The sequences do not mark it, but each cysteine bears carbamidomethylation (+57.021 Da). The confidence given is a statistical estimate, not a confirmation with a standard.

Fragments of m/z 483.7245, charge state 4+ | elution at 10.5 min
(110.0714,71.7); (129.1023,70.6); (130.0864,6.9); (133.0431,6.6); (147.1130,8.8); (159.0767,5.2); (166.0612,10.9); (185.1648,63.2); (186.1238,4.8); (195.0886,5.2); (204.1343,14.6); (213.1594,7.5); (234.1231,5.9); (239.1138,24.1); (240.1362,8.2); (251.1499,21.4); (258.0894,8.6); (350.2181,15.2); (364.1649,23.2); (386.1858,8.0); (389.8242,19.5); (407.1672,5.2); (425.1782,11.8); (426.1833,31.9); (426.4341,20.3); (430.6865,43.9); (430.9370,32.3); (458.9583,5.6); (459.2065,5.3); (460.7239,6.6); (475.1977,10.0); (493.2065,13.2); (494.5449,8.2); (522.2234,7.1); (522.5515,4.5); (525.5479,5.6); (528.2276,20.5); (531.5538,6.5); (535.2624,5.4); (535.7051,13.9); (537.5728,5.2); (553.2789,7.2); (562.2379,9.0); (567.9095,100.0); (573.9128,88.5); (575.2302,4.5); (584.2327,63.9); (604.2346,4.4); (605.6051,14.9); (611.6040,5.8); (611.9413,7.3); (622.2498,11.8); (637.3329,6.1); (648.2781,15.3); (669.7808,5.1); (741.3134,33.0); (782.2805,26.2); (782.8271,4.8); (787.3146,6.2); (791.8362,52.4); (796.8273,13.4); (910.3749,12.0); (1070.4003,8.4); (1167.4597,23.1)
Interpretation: VIHTGEKPCKCEECGK (prob. 99%)
Error: -0.5 ppm; Share of listed intensity explained: 76%; Bonds covered: 14 of 15; Measured neutral mass: 1930.869 Da
Annotated peaks:
(110.0714,71.7) <H immonium>; (129.1023,70.6) <y1-H2O+>; (130.0864,6.9) <y1-NH3+>; (133.0431,6.6) <C(cam) immonium>; (147.1130,8.8) <y1+>; (159.0767,5.2) <internal TG>; (166.0612,10.9) <unassigned>; (185.1648,63.2) <a2+>; (186.1238,4.8) <y2-H2O+>; (195.0886,5.2) <unassigned>; (204.1343,14.6) <y2+>; (213.1594,7.5) <b2+>; (234.1231,5.9) <unassigned>; (239.1138,24.1) <internal HT>; (240.1362,8.2) <unassigned>; (251.1499,21.4) <internal IH>; (258.0894,8.6) <internal PC>; (350.2181,15.2) <b3+>; (364.1649,23.2) <y3+>; (386.1858,8.0) <internal KPC>; (389.8242,19.5) <y9+++>; (407.1672,5.2) <unassigned>; (425.1782,11.8) <internal HTGE>; (426.1833,31.9) <unassigned>; (426.4341,20.3) <unassigned>; (430.6865,43.9) <y14++++>; (430.9370,32.3) <y14++++ M+1>; (458.9583,5.6) <y15++++>; (459.2065,5.3) <y15++++ M+1>; (460.7239,6.6) <unassigned>; (475.1977,10.0) <y4-H2O+>; (493.2065,13.2) <y4+>; (494.5449,8.2) <y12+++>; (522.2234,7.1) <unassigned>; (522.5515,4.5) <unassigned>; (525.5479,5.6) <unassigned>; (528.2276,20.5) <y13+++>; (531.5538,6.5) <unassigned>; (535.2624,5.4) <unassigned>; (535.7051,13.9) <y8++>; (537.5728,5.2) <unassigned>; (553.2789,7.2) <unassigned>; (562.2379,9.0) <unassigned>; (567.9095,100.0) <unassigned>; (573.9128,88.5) <y14+++>; (575.2302,4.5) <y9-H2O++>; (584.2327,63.9) <y9++>; (604.2346,4.4) <y5-H2O+>; (605.6051,14.9) <unassigned>; (611.6040,5.8) <y15+++>; (611.9413,7.3) <y15+++ M+1>; (622.2498,11.8) <y5+>; (637.3329,6.1) <b6+>; (648.2781,15.3) <y10++>; (669.7808,5.1) <unassigned>; (741.3134,33.0) <y12++>; (782.2805,26.2) <y6+>; (782.8271,4.8) <y13-H2O++>; (787.3146,6.2) <unassigned>; (791.8362,52.4) <y13++>; (796.8273,13.4) <unassigned>; (910.3749,12.0) <y7+>; (1070.4003,8.4) <y8+>; (1167.4597,23.1) <y9+>

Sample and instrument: Experimental condition: run type: standard. Fragmentation used: HCD. Origin: chemical peptide synthesis.